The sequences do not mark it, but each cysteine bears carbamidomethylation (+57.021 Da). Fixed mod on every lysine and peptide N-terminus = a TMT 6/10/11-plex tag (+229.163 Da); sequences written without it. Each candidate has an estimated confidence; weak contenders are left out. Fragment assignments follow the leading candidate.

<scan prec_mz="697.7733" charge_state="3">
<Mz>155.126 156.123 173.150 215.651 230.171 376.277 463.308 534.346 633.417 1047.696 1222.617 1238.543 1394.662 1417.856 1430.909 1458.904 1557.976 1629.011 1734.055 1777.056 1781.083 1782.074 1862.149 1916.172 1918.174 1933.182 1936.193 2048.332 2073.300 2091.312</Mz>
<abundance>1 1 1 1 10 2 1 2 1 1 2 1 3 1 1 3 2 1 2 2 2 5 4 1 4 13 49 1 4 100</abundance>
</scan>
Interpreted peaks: {"y1": 376.277, "y2": 463.308, "y3": 534.346, "y4": 633.417, "y6": 1047.696, "y11": 1417.856, "b9": 1458.904, "b10": 1557.976, "b11": 1629.011, "a9": 1430.909, "precursor": 2091.312, "whole tag": 230.171}
Call: SKGAGGQGKVASK (fairly confident)
Modifications: only the fixed ones; Chemical formula: C80[13C]16H167N21[15N]4O25; Error: -0.1 ppm; Backbone bonds with an ion: 6 of 12; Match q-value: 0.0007; From protein: Filamin-A (FLNA, P21333); Residues: 995-1007; Species: Homo sapiens; Observed mass: 2090.298 Da; Residues the ladder does not order: S1-K2, G3-Q7, G8-K9

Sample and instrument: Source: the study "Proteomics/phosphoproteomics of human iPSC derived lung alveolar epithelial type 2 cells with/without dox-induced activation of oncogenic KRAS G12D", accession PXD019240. Source species: Homo sapiens. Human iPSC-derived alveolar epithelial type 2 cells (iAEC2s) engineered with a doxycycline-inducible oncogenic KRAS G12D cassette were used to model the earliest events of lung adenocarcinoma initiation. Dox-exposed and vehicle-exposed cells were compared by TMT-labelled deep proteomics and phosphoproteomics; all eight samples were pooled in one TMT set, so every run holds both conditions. Sample conditions: strain: iPSC line with NKX2-1 GFP and SFTPC tdTomato reporters; material: iPSC-derived alveolar epithelial type 2 cells; genotype: doxycycline-inducible KRAS G12D in AAVS1; extract: whole proteome; tmt mix: doxycycline vs vehicle. The peptides come from proteins digested with trypsin. Spectra were acquired on Q Exactive HF-X. The peak lists were processed by MaxQuant, which moves fragments of known charge to their 1+ m/z.